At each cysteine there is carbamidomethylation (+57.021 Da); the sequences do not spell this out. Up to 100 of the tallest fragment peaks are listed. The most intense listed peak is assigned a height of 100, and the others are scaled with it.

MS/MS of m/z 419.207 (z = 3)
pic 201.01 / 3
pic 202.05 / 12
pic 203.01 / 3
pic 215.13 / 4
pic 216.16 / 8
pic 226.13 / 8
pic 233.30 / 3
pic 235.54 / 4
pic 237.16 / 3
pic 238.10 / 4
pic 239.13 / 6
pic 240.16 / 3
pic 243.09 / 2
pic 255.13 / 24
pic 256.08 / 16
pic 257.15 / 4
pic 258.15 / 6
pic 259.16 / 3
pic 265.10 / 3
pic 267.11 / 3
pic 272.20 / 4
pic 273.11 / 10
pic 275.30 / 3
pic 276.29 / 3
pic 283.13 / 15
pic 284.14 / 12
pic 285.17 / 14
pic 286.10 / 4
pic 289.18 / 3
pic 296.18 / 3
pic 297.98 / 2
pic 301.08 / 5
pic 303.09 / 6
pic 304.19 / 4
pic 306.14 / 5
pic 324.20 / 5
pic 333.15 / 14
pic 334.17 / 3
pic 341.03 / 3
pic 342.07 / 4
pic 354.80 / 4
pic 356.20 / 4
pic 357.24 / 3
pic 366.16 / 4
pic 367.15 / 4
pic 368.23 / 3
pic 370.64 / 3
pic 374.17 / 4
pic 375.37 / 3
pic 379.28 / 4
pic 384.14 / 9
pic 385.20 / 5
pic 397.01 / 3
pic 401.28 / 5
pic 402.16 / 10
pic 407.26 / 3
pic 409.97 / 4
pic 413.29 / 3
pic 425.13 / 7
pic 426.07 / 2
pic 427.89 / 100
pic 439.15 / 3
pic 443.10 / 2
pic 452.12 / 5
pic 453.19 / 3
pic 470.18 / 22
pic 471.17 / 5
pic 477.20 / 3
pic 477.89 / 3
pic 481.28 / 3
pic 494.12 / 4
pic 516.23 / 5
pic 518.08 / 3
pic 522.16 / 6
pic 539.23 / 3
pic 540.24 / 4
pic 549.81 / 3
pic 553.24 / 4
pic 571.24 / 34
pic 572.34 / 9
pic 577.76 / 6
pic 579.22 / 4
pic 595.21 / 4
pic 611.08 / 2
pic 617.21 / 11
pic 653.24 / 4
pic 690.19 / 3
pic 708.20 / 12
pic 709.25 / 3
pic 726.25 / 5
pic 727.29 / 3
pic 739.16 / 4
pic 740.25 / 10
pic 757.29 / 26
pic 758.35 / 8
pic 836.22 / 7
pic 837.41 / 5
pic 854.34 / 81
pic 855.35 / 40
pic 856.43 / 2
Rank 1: TGGSVPWTHGEK
ID confidence: firm
Modified residues: none
Explained intensity: 50%
Bonds covered: 7 of 11
From protein: Uncharacterized peptidase YuxL (yuxL, P39839)
Taxon: Bacillus subtilis
Residues the ladder does not order: T1-G3, G10-K12
Annotation:
333.15  y(3)
470.18  y(4)
571.24  y(5)
757.29  y(6)
854.34  y(7)
427.89  y(7)²⁺
216.16  b(3)
303.09  b(4)
402.16  b(5)
740.25  y(6)-NH3
285.17  b(4)-H2O
384.14  b(5)-H2O
471.17  y(4) M+1
572.34  y(5) M+1
758.35  y(6) M+1
855.35  y(7) M+1

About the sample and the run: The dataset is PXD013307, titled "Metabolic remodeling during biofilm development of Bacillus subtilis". Origin (species): Bacillus subtilis subsp. subtilis NCIB 3610 = ATCC 6051 = DSM 10. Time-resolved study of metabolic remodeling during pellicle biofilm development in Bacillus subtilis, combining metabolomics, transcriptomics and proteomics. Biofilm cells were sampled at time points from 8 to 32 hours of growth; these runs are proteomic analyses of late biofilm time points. Experimental condition: strain: NCIB 3610; material: pellicle biofilm cells; time: 32 h. Cleavage enzyme: trypsin. Fragmentation: HCD. Fragment tolerance: 0.5 m/z.